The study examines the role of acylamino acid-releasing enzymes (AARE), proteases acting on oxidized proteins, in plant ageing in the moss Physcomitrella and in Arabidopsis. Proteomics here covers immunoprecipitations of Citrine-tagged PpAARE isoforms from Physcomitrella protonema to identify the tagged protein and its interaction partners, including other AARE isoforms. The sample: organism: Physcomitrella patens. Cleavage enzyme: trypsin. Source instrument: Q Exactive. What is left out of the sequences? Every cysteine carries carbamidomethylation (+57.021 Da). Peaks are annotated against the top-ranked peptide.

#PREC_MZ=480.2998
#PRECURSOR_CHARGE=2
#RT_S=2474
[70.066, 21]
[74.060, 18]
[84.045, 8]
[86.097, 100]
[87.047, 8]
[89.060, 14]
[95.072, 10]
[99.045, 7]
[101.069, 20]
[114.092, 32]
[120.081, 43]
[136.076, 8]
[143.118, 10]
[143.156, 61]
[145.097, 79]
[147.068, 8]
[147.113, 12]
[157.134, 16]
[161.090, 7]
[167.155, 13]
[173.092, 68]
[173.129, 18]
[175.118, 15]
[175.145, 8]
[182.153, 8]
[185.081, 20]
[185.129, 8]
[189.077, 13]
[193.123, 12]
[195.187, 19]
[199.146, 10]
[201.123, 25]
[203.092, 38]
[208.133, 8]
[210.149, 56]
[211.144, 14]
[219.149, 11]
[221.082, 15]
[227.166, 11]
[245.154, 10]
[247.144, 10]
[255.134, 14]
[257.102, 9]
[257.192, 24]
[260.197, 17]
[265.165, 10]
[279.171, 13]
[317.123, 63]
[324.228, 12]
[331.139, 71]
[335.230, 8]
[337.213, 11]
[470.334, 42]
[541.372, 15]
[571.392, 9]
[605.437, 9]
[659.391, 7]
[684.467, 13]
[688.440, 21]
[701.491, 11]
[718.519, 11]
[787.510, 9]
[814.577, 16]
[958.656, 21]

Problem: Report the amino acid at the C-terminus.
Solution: Lysine (K)

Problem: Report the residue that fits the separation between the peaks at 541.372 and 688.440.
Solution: The difference is 147.068, which corresponds to phenylalanine (F), residue mass 147.068.

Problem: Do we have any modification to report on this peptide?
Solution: None.

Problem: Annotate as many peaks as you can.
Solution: y1 = 147.113, y2 = 260.197, y4 = 470.334, y5 = 541.372, y6 = 688.440, y7 = 787.510, b2 = 173.092, a1 = 74.060, a2 = 145.097, internal PLL = 324.228, P immonium = 70.066, L/I immonium = 86.097, F immonium = 120.081

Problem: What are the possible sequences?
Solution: TAVFAPLLK [99%]

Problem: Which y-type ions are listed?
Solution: y1, y2, y4, y5, y6 and y7.

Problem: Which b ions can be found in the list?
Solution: b2.

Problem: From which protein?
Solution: Serine aminopeptidase S33 domain-containing protein (LOC112296038, A9U2A2, Physcomitrium patens), residues 295 to 303.

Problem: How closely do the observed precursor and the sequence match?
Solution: The mass error is -0.1 ppm, as the calculated m/z is 480.2999.